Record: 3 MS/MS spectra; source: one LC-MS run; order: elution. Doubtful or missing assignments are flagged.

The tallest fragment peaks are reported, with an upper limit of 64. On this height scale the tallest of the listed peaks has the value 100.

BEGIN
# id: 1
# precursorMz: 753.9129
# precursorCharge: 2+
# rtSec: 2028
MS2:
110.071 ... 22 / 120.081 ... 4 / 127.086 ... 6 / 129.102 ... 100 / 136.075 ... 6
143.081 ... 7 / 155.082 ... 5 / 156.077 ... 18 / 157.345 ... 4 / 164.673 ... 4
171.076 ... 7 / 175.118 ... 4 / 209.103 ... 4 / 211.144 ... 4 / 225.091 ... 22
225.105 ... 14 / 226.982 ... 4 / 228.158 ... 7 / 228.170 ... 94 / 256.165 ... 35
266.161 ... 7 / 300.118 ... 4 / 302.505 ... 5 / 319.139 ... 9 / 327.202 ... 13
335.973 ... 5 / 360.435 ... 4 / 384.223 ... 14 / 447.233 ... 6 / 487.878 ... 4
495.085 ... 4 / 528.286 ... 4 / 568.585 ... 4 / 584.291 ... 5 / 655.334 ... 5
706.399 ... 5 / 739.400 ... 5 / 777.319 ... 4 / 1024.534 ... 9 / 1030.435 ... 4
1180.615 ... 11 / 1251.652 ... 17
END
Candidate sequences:
#1 [+57.0215]-VVAGVANALAHKYH, 70%
Interpreted peaks: 129.102 a1; 228.170 a2; 256.165 b2; 110.071 H immonium; 156.077 y1; 1251.652 y12; 384.223 b4; 327.202 b3; 1180.615 y11; 1024.534 y9; 319.139 y2; 266.161 int. HK; 447.233 y3; 136.075 Y immonium; 584.291 y4; 655.334 y5; 739.400 b8; 209.103 int. AH

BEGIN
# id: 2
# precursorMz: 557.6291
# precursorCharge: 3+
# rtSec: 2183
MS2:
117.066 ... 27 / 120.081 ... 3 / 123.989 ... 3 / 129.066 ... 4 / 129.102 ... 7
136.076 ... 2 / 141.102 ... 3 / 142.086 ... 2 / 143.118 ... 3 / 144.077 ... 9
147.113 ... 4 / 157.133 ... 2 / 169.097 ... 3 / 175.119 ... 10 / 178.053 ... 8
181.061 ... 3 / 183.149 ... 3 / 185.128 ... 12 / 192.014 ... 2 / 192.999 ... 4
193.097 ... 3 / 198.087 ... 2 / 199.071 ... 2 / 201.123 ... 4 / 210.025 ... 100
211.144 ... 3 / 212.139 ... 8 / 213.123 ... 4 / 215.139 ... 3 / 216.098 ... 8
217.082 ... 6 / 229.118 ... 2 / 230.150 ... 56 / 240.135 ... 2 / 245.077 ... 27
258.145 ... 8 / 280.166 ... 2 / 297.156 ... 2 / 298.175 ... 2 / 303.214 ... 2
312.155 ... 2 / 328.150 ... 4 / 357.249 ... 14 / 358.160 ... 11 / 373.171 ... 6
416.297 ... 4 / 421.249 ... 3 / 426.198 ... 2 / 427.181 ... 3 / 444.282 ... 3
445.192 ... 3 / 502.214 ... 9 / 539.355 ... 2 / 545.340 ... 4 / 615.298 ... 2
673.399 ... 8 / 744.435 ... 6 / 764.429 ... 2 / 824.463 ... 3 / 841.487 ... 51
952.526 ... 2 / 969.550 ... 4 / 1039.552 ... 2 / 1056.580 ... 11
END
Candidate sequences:
#1 [+57.0215]-SLDEISQPAQELKR, 75%
Interpreted peaks: 230.150 a2; 841.487 y7; 245.077 int. DE; 117.066 a1; 358.160 int. LDE; 1056.580 y9; 175.119 y1; 502.214 b4; 216.098 int. SQ; 258.145 b2; 673.399 y5; 217.082 int. DE-CO; 744.435 y6; 373.171 b3; 201.123 int. IS; 969.550 y8; 545.340 y4; 416.297 y3; 141.102 int. PA-CO; 421.249 y7++; 824.463 y7-NH3; 169.097 int. PA; 445.192 int. DEIS; 229.118 int. LD; 240.135 b2-H2O; 615.298 b5; 198.087 int. SQ-H2O; 297.156 int. QPA; 952.526 y8-NH3; 303.214 y2; 1039.552 y9-NH3; 426.198 int. PAQE

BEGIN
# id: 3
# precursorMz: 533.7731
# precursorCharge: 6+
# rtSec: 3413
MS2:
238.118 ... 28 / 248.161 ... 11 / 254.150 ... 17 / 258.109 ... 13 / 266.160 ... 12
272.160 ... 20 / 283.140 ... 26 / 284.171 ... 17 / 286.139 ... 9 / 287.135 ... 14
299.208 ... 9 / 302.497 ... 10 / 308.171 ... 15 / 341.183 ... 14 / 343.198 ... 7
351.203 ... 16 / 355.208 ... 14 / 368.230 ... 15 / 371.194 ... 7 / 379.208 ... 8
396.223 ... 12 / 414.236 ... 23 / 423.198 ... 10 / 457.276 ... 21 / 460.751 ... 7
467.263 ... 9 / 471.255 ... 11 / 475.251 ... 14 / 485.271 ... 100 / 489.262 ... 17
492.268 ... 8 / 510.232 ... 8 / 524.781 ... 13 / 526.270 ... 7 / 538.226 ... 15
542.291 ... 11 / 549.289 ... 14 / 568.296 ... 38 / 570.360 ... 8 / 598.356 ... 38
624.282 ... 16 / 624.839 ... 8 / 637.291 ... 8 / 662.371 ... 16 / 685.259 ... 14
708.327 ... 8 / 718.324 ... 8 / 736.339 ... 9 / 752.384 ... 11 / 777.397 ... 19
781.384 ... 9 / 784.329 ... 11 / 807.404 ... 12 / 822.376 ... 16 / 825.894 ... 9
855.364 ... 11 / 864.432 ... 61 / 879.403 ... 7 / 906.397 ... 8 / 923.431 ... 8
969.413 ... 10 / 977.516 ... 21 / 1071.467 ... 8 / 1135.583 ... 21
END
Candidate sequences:
#1 KVADALTNAVAHVDDM[+15.9949]PNALSALSDLH[+57.0215]AHK, 25%
#2 KVADALTNAVAHVDDMP[+15.9949]NALSALSDLH[+57.0215]AHK, 10%
Interpreted peaks for the first candidate: 485.271 b5; 864.432 y7; 568.296 y10++; 598.356 b6; 283.140 int. PNA; 414.236 b4; 977.516 y8; 457.276 a5; 1135.583 y10; 272.160 int. ALS; 777.397 y6; 489.262 y8++; 284.171 y2; 254.150 int. ALS-H2O; 662.371 y5; 308.171 int. LH[+57.0215]; 287.135 int. TNA; 549.289 y4; 355.208 y3; 524.781 y9++; 258.109 int. ADA; 396.223 b4-H2O; 266.160 y2-H2O; 423.198 int. DLH[+57.0215]; 299.208 b3; 467.263 b5-H2O; 825.894 b16-NH3++; 286.139 int. VAD; 510.232 int. SDLH[+57.0215]; 624.839 y11++; 379.208 int. LH[+57.0215]A; 570.360 a6; 343.198 int. ALSA; 371.194 int. ADAL

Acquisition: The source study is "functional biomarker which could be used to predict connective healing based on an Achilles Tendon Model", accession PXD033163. Organism: Homo sapiens. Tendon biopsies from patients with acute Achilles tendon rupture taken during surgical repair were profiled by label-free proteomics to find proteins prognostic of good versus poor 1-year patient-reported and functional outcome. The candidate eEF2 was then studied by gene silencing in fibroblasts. Sample details: material: Achilles tendon biopsy; clinical group: acute Achilles tendon rupture; method: C18 nanoLC, Q Exactive HF, data-dependent HCD. The digest was prepared with trypsin. Method used for fragmentation: HCD.